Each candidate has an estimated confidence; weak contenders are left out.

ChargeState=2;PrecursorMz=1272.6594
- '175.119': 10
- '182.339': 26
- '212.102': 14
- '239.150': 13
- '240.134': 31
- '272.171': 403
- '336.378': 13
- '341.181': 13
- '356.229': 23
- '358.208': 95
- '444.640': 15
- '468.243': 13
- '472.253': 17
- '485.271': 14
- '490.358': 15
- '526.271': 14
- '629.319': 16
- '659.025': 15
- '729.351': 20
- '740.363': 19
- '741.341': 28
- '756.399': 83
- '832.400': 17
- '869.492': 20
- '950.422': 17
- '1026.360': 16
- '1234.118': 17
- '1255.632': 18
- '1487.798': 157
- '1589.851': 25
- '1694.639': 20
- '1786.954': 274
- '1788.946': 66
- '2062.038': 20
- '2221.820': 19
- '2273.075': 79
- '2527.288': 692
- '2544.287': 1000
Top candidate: QKVEGSEPTTPFNLFIGNLNPNK (probable)
Chemical formula: C114H178N30O36 | Calculated mass: 2543.3020 Da | Precursor mass error: +0.9 ppm | Matched intensity: 26% | Backbone bonds with an ion: 9 of 22 | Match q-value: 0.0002 | Protein: Nucleolin (Ncl, P09405) | Protein positions: 298-320 | Taxon: Mus musculus | Neutral mass: 2543.304 Da | Order not fixed by the main ion series: Q1-V3, G5-S6, P8-T10, P11-F15, G17-L19, P21-K23
Peak identities:
- '175.119': 10 ?
- '182.339': 26 ?
- '212.102': 14 ?
- '239.150': 13 b2-H2O
- '240.134': 31 b2-NH3
- '272.171': 403 ?
- '336.378': 13 ?
- '341.181': 13 y3-NH3
- '356.229': 23 b3
- '358.208': 95 y3
- '444.640': 15 ?
- '468.243': 13 b4-NH3
- '472.253': 17 y4
- '485.271': 14 b4
- '490.358': 15 ?
- '526.271': 14 ?
- '629.319': 16 b6
- '659.025': 15 ?
- '729.351': 20 ?
- '740.363': 19 b7-H2O
- '741.341': 28 b7-NH3
- '756.399': 83 y7
- '832.400': 17 ?
- '869.492': 20 y8
- '950.422': 17 ?
- '1026.360': 16 ?
- '1234.118': 17 ?
- '1255.632': 18 ?
- '1487.798': 157 y13
- '1589.851': 25 ?
- '1694.639': 20 ?
- '1786.954': 274 y16
- '1788.946': 66 b16
- '2062.038': 20 ?
- '2221.820': 19 ?
- '2273.075': 79 ?
- '2527.288': 692 ?
- '2544.287': 1000 ?

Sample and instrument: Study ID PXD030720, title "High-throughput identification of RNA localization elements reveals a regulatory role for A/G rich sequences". Sample species: Mus musculus. The study identifies RNA sequence elements in mouse 3′ UTRs that direct transcripts to neurites, using a massively parallel reporter assay in neuronal cell lines. Proteins binding the identified localization elements were found by pull-down with desthiobiotinylated RNA probes from lysates of differentiated CAD or N2a cells, followed by LC-MS/MS. Experimental condition: material: RNA pull-down eluate from differentiated neuronal cell lysate; extract: desthiobiotinylated RNA affinity purification. Digestion enzyme: trypsin. Measurements were performed with Q Exactive HF as the instrument. The peak lists were processed by MaxQuant, which moves fragments of known charge to their 1+ m/z.